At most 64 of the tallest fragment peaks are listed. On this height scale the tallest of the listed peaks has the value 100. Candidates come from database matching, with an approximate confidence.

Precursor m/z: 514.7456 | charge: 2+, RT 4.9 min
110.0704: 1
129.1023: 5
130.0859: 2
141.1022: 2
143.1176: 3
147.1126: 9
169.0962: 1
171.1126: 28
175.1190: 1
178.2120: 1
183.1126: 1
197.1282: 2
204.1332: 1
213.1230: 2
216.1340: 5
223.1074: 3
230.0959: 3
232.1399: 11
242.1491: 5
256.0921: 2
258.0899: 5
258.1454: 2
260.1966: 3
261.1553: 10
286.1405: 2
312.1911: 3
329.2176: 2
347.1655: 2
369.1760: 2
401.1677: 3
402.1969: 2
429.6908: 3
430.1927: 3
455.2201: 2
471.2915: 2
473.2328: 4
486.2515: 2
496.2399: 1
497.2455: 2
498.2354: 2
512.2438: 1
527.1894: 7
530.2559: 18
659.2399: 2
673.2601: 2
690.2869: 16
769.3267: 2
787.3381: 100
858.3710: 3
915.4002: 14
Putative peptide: LGAPC(cam)GPDGGK
Certainty: 99%
PTMs: carbamidomethylation on C5 | Calculated mass: 1027.4757 Da | Mass error: +0.9 ppm | Matched intensity: 79% | Backbone bonds with an ion: 9 of 10 | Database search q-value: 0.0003 | Measured neutral mass: 1027.477 Da
Peak identities: 129.1023 (y1-H2O) | 130.0859 (y1-NH3) | 141.1022 (int(AP-CO)) | 143.1176 (a2) | 147.1126 (y1) | 169.0962 (int(AP)) | 171.1126 (b2) | 204.1332 (y2) | 230.0959 (int(PC(cam)-CO)) | 242.1491 (b3) | 258.0899 (int(PC(cam))) | 261.1553 (y3) | 429.6908 (y9(2+)) | 455.2201 (y5-H2O) | 473.2328 (y5) | 512.2438 (y6-H2O) | 527.1894 (int(PC(cam)GPD)) | 530.2559 (y6) | 673.2601 (y7-NH3) | 690.2869 (y7) | 769.3267 (y8-H2O) | 787.3381 (y8) | 858.3710 (y9) | 915.4002 (y10)

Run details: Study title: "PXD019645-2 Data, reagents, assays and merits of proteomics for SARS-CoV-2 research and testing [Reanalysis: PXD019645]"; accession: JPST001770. The proteins had been digested by trypsin. Measurements were performed with Orbitrap Fusion Lumos as the instrument.